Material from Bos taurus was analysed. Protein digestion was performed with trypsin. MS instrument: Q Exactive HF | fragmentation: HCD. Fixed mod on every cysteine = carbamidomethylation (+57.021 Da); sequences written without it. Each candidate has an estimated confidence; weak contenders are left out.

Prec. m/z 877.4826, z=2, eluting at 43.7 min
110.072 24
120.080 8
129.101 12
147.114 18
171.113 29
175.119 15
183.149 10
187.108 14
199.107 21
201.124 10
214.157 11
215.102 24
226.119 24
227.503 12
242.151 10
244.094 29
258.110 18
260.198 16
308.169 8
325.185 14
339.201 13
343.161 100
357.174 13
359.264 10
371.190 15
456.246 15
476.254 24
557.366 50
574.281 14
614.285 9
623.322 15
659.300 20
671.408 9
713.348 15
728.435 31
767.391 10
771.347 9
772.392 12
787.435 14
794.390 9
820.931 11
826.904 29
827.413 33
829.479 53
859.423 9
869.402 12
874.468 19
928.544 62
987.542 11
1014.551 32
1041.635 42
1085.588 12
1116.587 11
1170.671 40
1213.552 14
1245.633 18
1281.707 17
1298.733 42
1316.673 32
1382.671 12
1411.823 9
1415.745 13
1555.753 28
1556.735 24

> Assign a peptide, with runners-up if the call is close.
1) VDQIQEIVTGNPTVIK (99%)

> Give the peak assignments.
y1 +K (147.114), y2 +I (260.198), y3 +V (359.264), y5 +PT (557.366), y6 +N (671.408), y7 +G (728.435), y8 +T (829.479), y9 +V (928.544), y10 +I (1041.635), y11 +E (1170.671), y12 +Q (1298.733), y13 +I (1411.823), b2 +VD (215.102), b3 +Q (343.161), b4 +I (456.246), b6 +QE (713.348), y1-H2O (129.101), y12-NH3 (1281.707), a2 (187.108), PT-CO internal (171.113), PT internal (199.107), VT internal (201.124), QI-CO internal (214.157), QI internal (242.151), DQ internal (244.094), QE internal (258.110), IQE internal (371.190)

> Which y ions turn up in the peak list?
y1, y2, y3, y5, y6, y7, y8, y9, y10, y11, y12 and y13.

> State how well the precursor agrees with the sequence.
The computed m/z is 877.4884; the error is therefore -6.6 ppm.

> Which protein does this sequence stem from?
Ras GTPase-activating-like protein IQGAP1 (IQGAP1, A0A3Q1MIB0), residues 1038 to 1053.